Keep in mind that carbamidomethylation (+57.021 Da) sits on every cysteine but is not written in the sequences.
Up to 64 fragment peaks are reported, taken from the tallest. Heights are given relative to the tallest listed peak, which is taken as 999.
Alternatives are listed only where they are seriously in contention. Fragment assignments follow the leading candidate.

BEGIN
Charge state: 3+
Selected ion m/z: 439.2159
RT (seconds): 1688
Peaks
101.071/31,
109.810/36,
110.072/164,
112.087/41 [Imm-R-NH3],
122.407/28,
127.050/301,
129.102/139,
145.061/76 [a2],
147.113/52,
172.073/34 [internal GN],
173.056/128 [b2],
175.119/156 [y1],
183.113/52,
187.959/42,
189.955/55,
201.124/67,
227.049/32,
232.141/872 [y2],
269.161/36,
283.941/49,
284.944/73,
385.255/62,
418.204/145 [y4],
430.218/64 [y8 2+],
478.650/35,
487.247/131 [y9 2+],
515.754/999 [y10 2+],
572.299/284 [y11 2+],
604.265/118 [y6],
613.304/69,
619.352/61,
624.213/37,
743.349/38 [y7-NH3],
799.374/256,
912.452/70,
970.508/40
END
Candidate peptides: {"GDLGNVRADADGR": "99%"}
Monoisotopic mass: 1314.6276 Da
Mass error: -1.3 ppm
Bond coverage: 8 of 12
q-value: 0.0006
Order not fixed by the main ion series: G1-D2, V6-R7, A8-D9, A10-D11

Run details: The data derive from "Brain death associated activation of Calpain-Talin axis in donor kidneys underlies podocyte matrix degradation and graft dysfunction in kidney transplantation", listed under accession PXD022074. Sample from Homo sapiens. The sample: run type: fraction series; material: kidney cortex biopsy, pooled; fraction: gel slice 18. Proteolytic enzyme: trypsin. These spectra were measured on Q Exactive HF.